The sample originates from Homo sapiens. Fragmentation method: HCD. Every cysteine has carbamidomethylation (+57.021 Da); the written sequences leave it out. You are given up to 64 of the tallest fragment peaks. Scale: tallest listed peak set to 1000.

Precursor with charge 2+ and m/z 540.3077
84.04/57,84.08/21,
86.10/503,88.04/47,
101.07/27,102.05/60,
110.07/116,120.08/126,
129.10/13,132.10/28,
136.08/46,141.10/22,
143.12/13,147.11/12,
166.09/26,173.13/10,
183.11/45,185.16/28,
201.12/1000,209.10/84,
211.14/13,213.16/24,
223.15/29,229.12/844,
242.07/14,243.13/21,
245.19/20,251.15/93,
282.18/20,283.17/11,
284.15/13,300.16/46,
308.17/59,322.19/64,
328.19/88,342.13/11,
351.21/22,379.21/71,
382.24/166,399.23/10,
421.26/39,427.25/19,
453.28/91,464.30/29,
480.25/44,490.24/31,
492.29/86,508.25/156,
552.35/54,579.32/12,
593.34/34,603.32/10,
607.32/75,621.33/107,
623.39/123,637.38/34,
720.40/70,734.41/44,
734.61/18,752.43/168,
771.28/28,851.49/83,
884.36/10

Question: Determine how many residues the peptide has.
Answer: 10 residues long.

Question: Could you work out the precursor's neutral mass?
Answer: By the relation M = (m/z − 1.00728) × 2, M is 1078.601 Da.

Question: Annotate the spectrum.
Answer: Imm-E-H2O 84.04, Imm-L/I 86.10, a1 88.04, Imm-E 102.05, Imm-H 110.07, y1 132.10, LV-CO internal 185.16, a2 201.12, AH internal 209.10, LV internal 213.16, HI-CO internal 223.15, b2 229.12, y2 245.19, HI internal 251.15, VEA internal 300.16, VAH internal 308.17, AHI internal 322.19, b3 328.19, AVAH internal 379.21, y3 382.24, VAHI internal 421.26, y4 453.28, y5 552.35, y6 623.39, y7-H2O 734.41, y7 752.43, y8 851.49

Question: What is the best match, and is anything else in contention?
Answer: DLVEAVAHIL
Assignment confidence: confident, 99%

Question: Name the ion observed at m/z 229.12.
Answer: The peak at m/z 229.12 belongs to b2, i.e. the first 2 residues (DL), charge 1+.

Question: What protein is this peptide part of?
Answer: Fatty acid synthase (FASN, P49327), residues 2126 to 2135.

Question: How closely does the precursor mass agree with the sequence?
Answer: -1.3 ppm, based on a calculated m/z of 540.3084.